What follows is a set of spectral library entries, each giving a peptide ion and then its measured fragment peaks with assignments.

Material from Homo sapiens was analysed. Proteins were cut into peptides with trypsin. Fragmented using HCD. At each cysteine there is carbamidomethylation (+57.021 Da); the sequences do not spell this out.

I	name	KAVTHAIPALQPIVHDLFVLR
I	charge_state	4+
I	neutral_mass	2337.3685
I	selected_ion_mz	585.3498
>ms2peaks
{120.081, 1.000} "Imm-F"; {129.102, 0.605}; {110.072, 0.451} "Imm-H"; {169.097, 0.353} "PA internal";
{1208.716, 0.323} "y10"; {269.161, 0.293} "b5 2+"; {147.113, 0.264}; {175.119, 0.245} "y1";
{136.076, 0.245}; {260.197, 0.204}; {197.128, 0.190}; {130.086, 0.175};
{608.355, 0.172} "b6"; {282.181, 0.166} "b3-NH3"; {762.453, 0.157} "y6"; {183.149, 0.157} "IP-CO internal";
{141.102, 0.156} "b3-H2O 2+"; {201.124, 0.154} "VT internal"; {660.385, 0.154} "y11-NH3 2+"; {899.509, 0.151} "y7";
{647.427, 0.150} "y5"; {185.165, 0.146} "IV-CO internal"; {102.055, 0.141}; {304.678, 0.135} "b6 2+";
{354.139, 0.132}; {260.648, 0.131} "b5-NH3 2+"; {626.312, 0.130}; {101.072, 0.130} "Imm-Q";
{604.860, 0.129} "y10 2+"; {669.367, 0.128}; {242.150, 0.124} "LQ internal"; {211.144, 0.119} "IP internal";
{199.180, 0.117}; {410.241, 0.114} "PALQ internal"; {169.134, 0.114}; {891.459, 0.109};
{998.577, 0.108} "y8"; {513.229, 0.106}; {255.164, 0.101}; {157.134, 0.099} "AI-CO internal";
{721.441, 0.099} "b7"; {347.225, 0.098}; {159.091, 0.095}; {450.259, 0.095} "y7 2+";
{288.203, 0.093} "y2"; {537.315, 0.091} "b5"; {644.326, 0.091}; {143.118, 0.090};
{227.176, 0.089}; {766.371, 0.087}; {185.129, 0.086} "AI internal"; {1028.520, 0.085};
{665.282, 0.083}; {234.145, 0.083}; {187.108, 0.082}; {246.649, 0.082};
{187.144, 0.078}; {1078.534, 0.078}; {130.065, 0.078}; {299.209, 0.078} "b3";
{779.371, 0.078}; {312.153, 0.077}; {409.219, 0.071} "AVTH internal"; {213.160, 0.069} "IV internal"
ID confidence: firm

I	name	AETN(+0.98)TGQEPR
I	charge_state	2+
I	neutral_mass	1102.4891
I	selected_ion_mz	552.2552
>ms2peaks
{492.884, 1.000}; {201.088, 0.453} "b2"; {586.299, 0.375} "y5"; {272.173, 0.356} "y2";
{173.093, 0.351} "a2"; {802.372, 0.345} "y7"; {903.420, 0.333} "y8"; {533.887, 0.279};
{452.215, 0.242} "y8 2+"; {687.343, 0.223} "y6"; {474.874, 0.149}; {110.072, 0.127};
{322.915, 0.118}; {587.294, 0.112}; {443.205, 0.112} "y8-H2O 2+"; {175.120, 0.110} "y1";
{155.082, 0.098}; {102.056, 0.057} "Imm-E"; {217.083, 0.057} "TN(+0.98) internal"; {365.932, 0.053};
{491.873, 0.052}; {875.376, 0.049}; {465.857, 0.047}; {447.848, 0.046};
{543.246, 0.044} "prec-H2O 2+"; {101.072, 0.044} "Imm-Q"; {492.817, 0.042}; {199.073, 0.041} "TN(+0.98)-H2O internal";
{434.201, 0.041}; {467.870, 0.040}; {569.918, 0.040}; {136.076, 0.040};
{885.418, 0.040} "y8-H2O"; {272.125, 0.038}; {129.103, 0.038}; {415.858, 0.037};
{255.145, 0.037} "y2-NH3"; {401.217, 0.036} "y3"; {213.088, 0.035}; {302.135, 0.034} "b3";
{401.688, 0.033} "y7 2+"; {159.077, 0.030} "TG internal"; {304.901, 0.029}; {604.777, 0.029};
{201.126, 0.028}; {223.040, 0.028}; {111.299, 0.025}; {195.087, 0.024};
{199.105, 0.022}
ID confidence: firm

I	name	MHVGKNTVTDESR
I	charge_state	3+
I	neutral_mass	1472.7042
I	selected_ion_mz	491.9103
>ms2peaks
{607.271, 1.000} "y5"; {269.108, 0.863} "b2"; {262.152, 0.536} "y2"; {391.196, 0.421} "y3";
{229.156, 0.280}; {252.081, 0.212}; {506.223, 0.202} "y4"; {129.103, 0.193};
{368.178, 0.182} "b3"; {706.338, 0.179} "y6"; {110.072, 0.171} "Imm-H"; {175.120, 0.140} "y1";
{921.431, 0.137} "y8"; {241.113, 0.125} "a2"; {807.387, 0.124} "y7"; {186.124, 0.118} "GK internal";
{209.141, 0.117} "HV-CO internal"; {166.062, 0.115}; {237.136, 0.109} "HV internal"; {571.359, 0.093};
{173.129, 0.083}; {221.104, 0.078}; {182.046, 0.072}; {603.311, 0.071} "y11 2+";
{196.092, 0.068}; {420.230, 0.067}; {707.333, 0.066}; {373.184, 0.065} "y3-H2O";
{158.093, 0.064} "y1-NH3"; {375.690, 0.061} "b7-H2O 2+"; {1106.547, 0.061} "y10"; {350.164, 0.057} "b3-H2O";
{553.778, 0.037} "y10 2+"; {472.289, 0.037}; {590.243, 0.035} "y5-NH3"; {442.225, 0.034};
{399.236, 0.034} "VGKN internal"; {903.423, 0.034} "y8-H2O"; {148.088, 0.034}; {217.082, 0.032} "TD internal";
{904.399, 0.029} "y8-NH3"; {525.263, 0.028} "y9 2+"; {520.240, 0.027}; {402.717, 0.027};
{193.109, 0.026}; {411.231, 0.025}; {155.119, 0.025}; {245.126, 0.024} "y2-NH3";
{563.246, 0.024}; {482.277, 0.023}; {594.797, 0.023} "y11-NH3 2+"; {649.329, 0.023} "b6-H2O";
{110.079, 0.023}; {263.071, 0.022}; {789.362, 0.022}; {381.225, 0.022};
{354.712, 0.022}; {448.230, 0.022} "y12 3+"; {1193.015, 0.022}; {589.259, 0.022} "y5-H2O";
{500.286, 0.021}; {631.273, 0.021}; {594.303, 0.020} "y11-H2O 2+"; {402.221, 0.020}
ID confidence: firm

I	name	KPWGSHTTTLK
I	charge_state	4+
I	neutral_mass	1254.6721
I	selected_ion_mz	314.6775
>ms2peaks
{209.132, 1.000} "b2-NH3"; {226.158, 0.855} "b2"; {170.062, 0.847}; {130.067, 0.623};
{159.094, 0.611} "Imm-W"; {129.104, 0.568} "y1-H2O"; {147.115, 0.523} "y1"; {130.088, 0.518} "y1-NH3";
{110.073, 0.279} "Imm-H"; {563.348, 0.255} "y5"; {184.113, 0.245}; {260.201, 0.244} "y2";
{422.736, 0.221} "y8 2+"; {256.148, 0.220}; {132.083, 0.196}; {125.073, 0.182};
{197.618, 0.144} "b3-H2O 2+"; {567.261, 0.124}; {350.707, 0.121} "y6 2+"; {549.250, 0.116};
{462.298, 0.108} "y4"; {225.102, 0.106} "SH internal"; {361.248, 0.105} "y3"; {413.730, 0.099} "y8-H2O 2+";
{187.089, 0.094}; {282.123, 0.091} "GSH internal"; {169.079, 0.090}; {246.102, 0.089};
{383.173, 0.083} "GSHT internal"; {239.118, 0.077} "HT internal"; {394.227, 0.070} "b3-H2O"; {208.148, 0.069} "b2-H2O";
{248.143, 0.069}; {238.137, 0.067}; {286.144, 0.067}; {264.112, 0.065} "GSH-H2O internal";
{341.703, 0.062} "y6-H2O 2+"; {680.348, 0.061}; {466.210, 0.061}; {585.273, 0.060};
{212.092, 0.059}; {142.067, 0.055}; {175.109, 0.052}; {338.846, 0.051};
{423.186, 0.051}; {181.137, 0.050}; {698.357, 0.048}; {187.147, 0.048};
{700.408, 0.047} "y6"; {144.083, 0.043}; {662.336, 0.043}; {185.095, 0.043};
{404.725, 0.042}; {365.161, 0.040}; {234.102, 0.039}; {523.234, 0.039};
{385.219, 0.038} "y7-H2O 2+"; {165.141, 0.037}; {225.174, 0.036}; {448.201, 0.036};
{405.220, 0.036}; {192.626, 0.035}; {536.292, 0.035}; {242.190, 0.035} "y2-H2O"
ID confidence: firm